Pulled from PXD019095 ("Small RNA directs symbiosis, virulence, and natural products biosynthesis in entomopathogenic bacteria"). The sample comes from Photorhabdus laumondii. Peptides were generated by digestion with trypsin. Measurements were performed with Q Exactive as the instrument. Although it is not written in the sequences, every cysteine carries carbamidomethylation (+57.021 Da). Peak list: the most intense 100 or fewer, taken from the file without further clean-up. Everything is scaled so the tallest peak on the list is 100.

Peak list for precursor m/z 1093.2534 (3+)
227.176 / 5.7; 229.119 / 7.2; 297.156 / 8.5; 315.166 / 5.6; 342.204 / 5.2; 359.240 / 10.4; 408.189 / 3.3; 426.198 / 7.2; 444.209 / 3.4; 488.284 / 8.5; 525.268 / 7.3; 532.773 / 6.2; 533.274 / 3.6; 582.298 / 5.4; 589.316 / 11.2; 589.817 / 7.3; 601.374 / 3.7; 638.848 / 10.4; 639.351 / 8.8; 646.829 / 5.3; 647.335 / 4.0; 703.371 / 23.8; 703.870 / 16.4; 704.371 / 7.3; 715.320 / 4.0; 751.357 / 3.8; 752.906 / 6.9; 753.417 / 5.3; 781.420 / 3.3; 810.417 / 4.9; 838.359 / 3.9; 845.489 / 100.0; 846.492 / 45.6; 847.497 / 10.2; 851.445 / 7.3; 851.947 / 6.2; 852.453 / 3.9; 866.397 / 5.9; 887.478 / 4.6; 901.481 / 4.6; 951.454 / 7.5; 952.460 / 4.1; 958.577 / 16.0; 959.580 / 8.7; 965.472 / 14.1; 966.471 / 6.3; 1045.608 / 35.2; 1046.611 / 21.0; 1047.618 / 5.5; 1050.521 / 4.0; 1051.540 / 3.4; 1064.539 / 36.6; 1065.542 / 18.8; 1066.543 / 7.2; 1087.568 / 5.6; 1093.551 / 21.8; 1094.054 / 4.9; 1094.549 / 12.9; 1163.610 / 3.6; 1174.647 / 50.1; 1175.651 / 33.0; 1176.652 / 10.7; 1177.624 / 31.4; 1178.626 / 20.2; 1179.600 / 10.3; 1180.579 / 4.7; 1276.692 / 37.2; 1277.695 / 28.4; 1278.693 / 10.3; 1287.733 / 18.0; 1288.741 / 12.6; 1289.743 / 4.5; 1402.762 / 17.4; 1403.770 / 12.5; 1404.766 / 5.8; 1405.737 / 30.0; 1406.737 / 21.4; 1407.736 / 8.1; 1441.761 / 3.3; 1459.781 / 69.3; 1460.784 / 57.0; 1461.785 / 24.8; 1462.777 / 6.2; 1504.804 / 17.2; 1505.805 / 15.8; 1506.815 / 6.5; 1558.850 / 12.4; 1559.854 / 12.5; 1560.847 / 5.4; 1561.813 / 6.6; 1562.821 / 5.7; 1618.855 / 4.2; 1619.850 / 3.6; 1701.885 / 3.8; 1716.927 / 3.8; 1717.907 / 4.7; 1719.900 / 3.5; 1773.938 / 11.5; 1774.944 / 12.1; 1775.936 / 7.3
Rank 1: IISGGEGHDVVLVEVGGTVGDIESLPFLEAIR (confidence 99%)
Calculated monoisotopic mass: 3276.7242 Da
Bond coverage: 21 of 31
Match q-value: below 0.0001
Protein: CTP synthase (pyrG, Q7N836)
Residues: 127-158
Organism: Photorhabdus laumondii
Neutral mass: 3276.738 Da
Stretches of unproven order: S3-D9, P26-F27, A30-R32
Peak labels: 359.240 = y3 | 488.284 = y4 | 601.374 = y5 | 845.489 = y7 | 958.577 = y8 | 1045.608 = y9 | 1174.647 = y10 | 1287.733 = y11 | 1402.762 = y12 | 1459.781 = y13 | 1558.850 = y14 | 1716.927 = y16 | 1773.938 = y17 | 887.478 = y17 2+ | 227.176 = b2 | 866.397 = b9 | 965.472 = b10 | 1064.539 = b11 | 532.773 = b11 2+ | 1177.624 = b12 | 589.316 = b12 2+ | 1276.692 = b13 | 638.848 = b13 2+ | 1405.737 = b14 | 703.371 = b14 2+ | 1504.804 = b15 | 752.906 = b15 2+ | 1561.813 = b16 | 781.420 = b16 2+ | 1618.855 = b17 | 1719.900 = b18 | 1441.761 = y13-H2O | 1701.885 = b18-H2O | 851.445 = b18-H2O 2+ | 1087.568 = prec-NH3 3+ | 229.119 = int(VE) | 315.166 = int(ISGG) | 342.204 = int(LVE) | 533.274 = b11 2+ 13C | 589.817 = b12 2+ 13C | 639.351 = b13 2+ 13C | 703.870 = b14 2+ 13C | 704.371 = b14 2+ 13C2 | 753.417 = b15 2+ 13C | 846.492 = y7 13C | 847.497 = y7 13C2 | 851.947 = b18-H2O 2+ 13C | 852.453 = b18-H2O 2+ 13C2 | 959.580 = y8 13C | 966.471 = b10 13C | 1046.611 = y9 13C | 1047.618 = y9 13C2 | 1065.542 = b11 13C | 1066.543 = b11 13C2 | 1175.651 = y10 13C | 1176.652 = y10 13C2 | 1178.626 = b12 13C | 1277.695 = b13 13C | 1278.693 = b13 13C2 | 1288.741 = y11 13C | 1289.743 = y11 13C2 | 1403.770 = y12 13C | 1404.766 = y12 13C2 | 1406.737 = b14 13C | 1407.736 = b14 13C2 | 1460.784 = y13 13C | 1461.785 = y13 13C2 | 1462.777 = y13 13C3 | 1505.805 = b15 13C | 1506.815 = b15 13C2 | 1559.854 = y14 13C | 1560.847 = y14 13C2 | 1562.821 = b16 13C | 1619.850 = b17 13C | 1717.907 = y16 13C | 1774.944 = y17 13C | 1775.936 = y17 13C2